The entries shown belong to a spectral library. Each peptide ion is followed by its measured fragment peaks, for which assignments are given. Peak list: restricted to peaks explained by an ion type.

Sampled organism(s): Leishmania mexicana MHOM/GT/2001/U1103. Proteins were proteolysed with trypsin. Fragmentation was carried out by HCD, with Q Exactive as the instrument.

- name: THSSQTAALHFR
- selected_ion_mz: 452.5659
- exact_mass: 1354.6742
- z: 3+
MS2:
mass=216.097;height=8 internal-SQ
mass=221.103;height=11 b2-H2O
mass=225.098;height=22 internal-HS
mass=230.127;height=29 y3 2+
mass=239.114;height=100 b2
mass=251.150;height=18 internal-LH
mass=257.140;height=8 internal-HF-CO
mass=285.136;height=23 internal-HF
mass=305.160;height=16 y2-NH3
mass=322.187;height=77 y2
mass=326.145;height=16 b3
mass=395.167;height=14 b4-H2O
mass=442.219;height=30 y3-NH3
mass=459.246;height=94 y3
mass=523.229;height=16 b5-H2O
mass=541.237;height=26 b5
mass=572.331;height=66 y4
mass=624.274;height=18 b6-H2O
mass=642.285;height=8 b6
mass=643.367;height=98 y5
mass=713.321;height=16 b7
mass=714.408;height=52 y6
mass=815.449;height=35 y7
Match confidence: secure